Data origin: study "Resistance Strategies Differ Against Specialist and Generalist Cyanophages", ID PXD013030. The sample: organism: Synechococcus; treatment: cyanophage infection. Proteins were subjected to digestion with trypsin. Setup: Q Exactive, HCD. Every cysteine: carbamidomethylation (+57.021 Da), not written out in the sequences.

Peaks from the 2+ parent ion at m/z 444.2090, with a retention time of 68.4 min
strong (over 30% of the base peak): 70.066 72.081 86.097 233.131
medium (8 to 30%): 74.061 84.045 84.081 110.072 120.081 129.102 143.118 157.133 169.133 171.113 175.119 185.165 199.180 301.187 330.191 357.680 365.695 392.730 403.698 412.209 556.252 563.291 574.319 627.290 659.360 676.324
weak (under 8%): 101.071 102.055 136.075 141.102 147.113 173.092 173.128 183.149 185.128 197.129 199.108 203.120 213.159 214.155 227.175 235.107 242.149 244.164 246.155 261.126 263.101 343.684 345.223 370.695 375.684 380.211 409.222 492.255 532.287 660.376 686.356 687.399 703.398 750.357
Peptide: M(+15.99)LAM(+15.99)FSR (confident)
Mods: oxidation on M1 and oxidation on M4
Chemical formula: C37H62N10O11S2
Precursor mass error: -0.7 ppm
Share of listed intensity explained: 34%
Peaks accounted for: 175.119 y1+, 409.222 y3+, 556.252 y4+, 627.290 y5+, 370.695 y6++, 261.126 b2+, 492.255 y4-CH4SO+, 563.291 y5-CH4SO+, 197.129 b2-CH4SO+, 233.131 a2+, 412.209 precursor-CH4SO++, 86.097 immonium L/I, 120.081 immonium F